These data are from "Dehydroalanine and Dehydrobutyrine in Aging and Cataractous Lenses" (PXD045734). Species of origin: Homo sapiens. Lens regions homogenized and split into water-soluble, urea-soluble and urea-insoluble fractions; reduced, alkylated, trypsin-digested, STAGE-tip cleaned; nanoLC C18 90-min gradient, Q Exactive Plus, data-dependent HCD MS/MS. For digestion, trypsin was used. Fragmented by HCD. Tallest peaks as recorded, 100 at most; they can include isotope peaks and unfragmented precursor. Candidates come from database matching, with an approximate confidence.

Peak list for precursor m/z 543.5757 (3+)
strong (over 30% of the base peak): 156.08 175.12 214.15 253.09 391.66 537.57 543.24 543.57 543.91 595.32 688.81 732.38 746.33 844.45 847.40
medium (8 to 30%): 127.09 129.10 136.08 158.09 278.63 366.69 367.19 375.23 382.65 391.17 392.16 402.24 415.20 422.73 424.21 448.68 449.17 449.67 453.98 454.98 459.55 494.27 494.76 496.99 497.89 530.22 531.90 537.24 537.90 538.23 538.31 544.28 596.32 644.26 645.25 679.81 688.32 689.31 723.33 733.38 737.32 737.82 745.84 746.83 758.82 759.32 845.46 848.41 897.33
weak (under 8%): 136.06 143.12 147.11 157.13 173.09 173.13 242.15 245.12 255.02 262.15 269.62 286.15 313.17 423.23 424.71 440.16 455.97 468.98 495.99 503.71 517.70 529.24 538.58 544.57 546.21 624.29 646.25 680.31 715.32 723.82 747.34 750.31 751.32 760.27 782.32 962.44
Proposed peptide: HN(+0.98)ERQ(+0.98)DDHGYISR
Confidence: very strong
PTMs: deamidation on N2 and deamidation on Q5 | Elemental formula: C66H97N23O26 | Calculated monoisotopic mass: 1627.6975 Da | Intensity explained: 61% | Protein match: Alpha-crystallin A chain (CRYAA, P02489) | Protein's organism: Homo sapiens | Order not shown by the fragments: none
Ion assignments: 543.57: p+++; 595.32: y5; 732.38: y6; 543.91: p+++ iso1; 253.09: b2; 537.57: p-H2O+++; 746.33: y12++; 175.12: y1; 688.81: y11++; 391.66: b6++; 847.40: y7; 366.69: y6++; 449.17: b7++; 746.83: y12++ iso1; 537.24: y9-H2O++; 733.38: y6 iso1; 689.31: y11++ iso1; 596.32: y5 iso1; 537.90: p-H2O+++ iso1; 424.21: y7++; 848.41: y7 iso1; 897.33: b7; 136.08: immonium Y; 375.23: y3; 530.22: internal N(+0.98)ERQ(+0.98); 367.19: y6++ iso1; 737.82: y12-NH3++; 679.81: y11-H2O++; 737.32: y12-H2O++; 382.65: b6-H2O++; 392.16: b6++ iso1; 497.89: y12+++; 415.20: y7-H2O++; 449.67: b7++ iso1; 158.09: y1-NH3; 459.55: y11+++; 546.21: b9++; 262.15: y2; 747.34: y12++ iso2; 782.32: b6; 440.16: b7-H2O++; 517.70: b8++; 962.44: y8; 680.31: y11-H2O++ iso1; 624.29: y10++; 245.12: y2-NH3; 269.62: b4++; 424.71: y7++ iso1; 286.15: internal ER